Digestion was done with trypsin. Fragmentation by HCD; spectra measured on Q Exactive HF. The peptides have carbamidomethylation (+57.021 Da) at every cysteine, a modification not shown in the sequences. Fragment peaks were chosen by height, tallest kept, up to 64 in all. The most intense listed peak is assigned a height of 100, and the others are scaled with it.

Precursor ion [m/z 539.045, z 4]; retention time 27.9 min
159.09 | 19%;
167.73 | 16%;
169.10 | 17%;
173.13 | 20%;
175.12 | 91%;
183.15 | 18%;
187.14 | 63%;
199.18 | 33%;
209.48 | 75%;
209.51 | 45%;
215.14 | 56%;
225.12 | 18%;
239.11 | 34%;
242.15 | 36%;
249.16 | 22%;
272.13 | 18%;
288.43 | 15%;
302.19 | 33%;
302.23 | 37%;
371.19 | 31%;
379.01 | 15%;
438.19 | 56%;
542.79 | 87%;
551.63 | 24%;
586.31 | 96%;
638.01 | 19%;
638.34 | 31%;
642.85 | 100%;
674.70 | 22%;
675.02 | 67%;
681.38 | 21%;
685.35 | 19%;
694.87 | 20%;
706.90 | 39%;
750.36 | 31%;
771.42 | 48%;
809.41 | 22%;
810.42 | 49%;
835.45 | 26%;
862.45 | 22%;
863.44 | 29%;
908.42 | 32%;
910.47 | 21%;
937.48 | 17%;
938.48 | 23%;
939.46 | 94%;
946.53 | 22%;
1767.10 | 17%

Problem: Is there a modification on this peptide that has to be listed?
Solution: The answer is no.

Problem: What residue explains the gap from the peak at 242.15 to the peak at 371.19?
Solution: The gap equals 129.04 and corresponds to glutamate (E), which has a residue mass of 129.04.

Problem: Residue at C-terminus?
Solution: R, that is, arginine.

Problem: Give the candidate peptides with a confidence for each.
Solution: LQELQEKLSPLGEELRDR, 99%

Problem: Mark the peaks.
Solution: y1 175.12; y9++ 542.79; y10++ 586.31; y11++ 642.85; y12++ 706.90; y13++ 771.42; y14++ 835.45; y16+++ 638.01; b2 242.15; b3 371.19; y2-H2O 272.13; b2-NH3 225.12; y16+++ iso1 638.34